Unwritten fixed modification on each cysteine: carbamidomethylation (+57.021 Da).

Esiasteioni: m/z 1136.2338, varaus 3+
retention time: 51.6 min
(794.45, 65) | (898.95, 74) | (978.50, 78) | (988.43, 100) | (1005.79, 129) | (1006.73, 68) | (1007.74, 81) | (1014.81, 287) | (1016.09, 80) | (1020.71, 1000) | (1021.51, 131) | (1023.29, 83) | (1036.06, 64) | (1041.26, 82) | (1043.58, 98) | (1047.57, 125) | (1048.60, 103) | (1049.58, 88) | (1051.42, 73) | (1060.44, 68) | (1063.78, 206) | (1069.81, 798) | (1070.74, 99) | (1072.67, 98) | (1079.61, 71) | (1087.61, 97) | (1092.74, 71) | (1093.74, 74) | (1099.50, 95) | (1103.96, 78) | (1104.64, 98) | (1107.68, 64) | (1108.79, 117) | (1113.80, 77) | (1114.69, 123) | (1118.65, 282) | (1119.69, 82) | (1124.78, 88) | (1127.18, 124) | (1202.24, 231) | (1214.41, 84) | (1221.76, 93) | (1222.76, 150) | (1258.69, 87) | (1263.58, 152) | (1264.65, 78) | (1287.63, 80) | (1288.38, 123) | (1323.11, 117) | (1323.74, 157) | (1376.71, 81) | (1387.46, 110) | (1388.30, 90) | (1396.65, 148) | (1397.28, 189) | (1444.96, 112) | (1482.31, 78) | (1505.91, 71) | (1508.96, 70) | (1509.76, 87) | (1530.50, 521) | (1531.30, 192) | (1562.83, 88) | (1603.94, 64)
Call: SIFPGLFEIHQGNFQEWITDTQNVAHLHK [high, 99%]
Calculated mass: 3405.6895 Da
Matched intensity: 46%
Cleavages seen: 14 of 28
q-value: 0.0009
Fragment ions: [(794.45, "b14^2"), (988.43, "y25^3"), (1016.09, "b17^2"), (1020.71, "y26^3"), (1041.26, "y17^2"), (1047.57, "y9"), (1048.60, "y9 isotope"), (1069.81, "y18^2 or y27^3"), (1072.67, "b18^2"), (1202.24, "y20^2"), (1258.69, "y21^2"), (1263.58, "y11"), (1264.65, "y11 isotope"), (1323.11, "y22^2"), (1376.71, "y12"), (1396.65, "y23^2"), (1505.91, "b26^2"), (1530.50, "y26^2"), (1562.83, "y13"), (1603.94, "y27^2")]

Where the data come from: Conditions of this sample: run type: standard; material: synthetic tryptic peptide pool. MS/MS on Orbitrap Fusion ETD, fragmentation by CID. Fragment tolerance: 0.5 m/z. Sample: chemically synthesised peptides.